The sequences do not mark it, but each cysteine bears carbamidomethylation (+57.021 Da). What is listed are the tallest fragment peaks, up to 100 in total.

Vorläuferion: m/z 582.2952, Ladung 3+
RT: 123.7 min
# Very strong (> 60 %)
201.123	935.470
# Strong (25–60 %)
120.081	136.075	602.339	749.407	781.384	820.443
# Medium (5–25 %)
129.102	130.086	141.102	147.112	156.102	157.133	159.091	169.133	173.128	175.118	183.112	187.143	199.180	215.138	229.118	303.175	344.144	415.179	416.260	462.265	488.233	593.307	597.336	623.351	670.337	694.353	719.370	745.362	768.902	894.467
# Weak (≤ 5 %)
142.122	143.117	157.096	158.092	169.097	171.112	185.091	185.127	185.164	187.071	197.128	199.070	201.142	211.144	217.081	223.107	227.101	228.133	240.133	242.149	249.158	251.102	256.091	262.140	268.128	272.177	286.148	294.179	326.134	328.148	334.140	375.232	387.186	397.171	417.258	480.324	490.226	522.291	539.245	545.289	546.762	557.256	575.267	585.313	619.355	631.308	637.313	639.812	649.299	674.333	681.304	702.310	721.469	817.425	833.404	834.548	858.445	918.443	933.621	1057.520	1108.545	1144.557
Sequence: ITDTGLSYLSTMSSLR [very high, 99%]
Chemical formula: C74H125N19O27S; Monoisotopic mass: 1743.8713 Da; Matched intensity: 25%; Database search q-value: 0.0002; Protein match: F-box/LRR-repeat protein 16 (Fbxl16, A2RT62); Position in protein: 385-400; Taxon: Mus musculus; Neutral mass: 1743.864 Da
Identified fragments: imm(Y) at 136.075, y1-NH3 at 158.092, y1 at 175.118, a2 at 187.143, b2-H2O at 197.128, b2 at 215.138, y3 at 375.232, internal DTGL at 387.186, y4 at 462.265, b5 at 488.233, y5 at 593.307, b7-H2O at 670.337, y6 at 694.353, y7 at 781.384, b8-H2O at 833.404, y8 at 894.467, y10 at 1144.557

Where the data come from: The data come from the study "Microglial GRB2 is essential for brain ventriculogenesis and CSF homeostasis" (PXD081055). The analysed material came from Mus musculus. Conditions of this sample: material: whole brain; genotype: wild type (Grb2 fl/fl control). Peptides were produced with trypsin as the protease. Instrument used: Q Exactive Plus. Fragmentation used: HCD.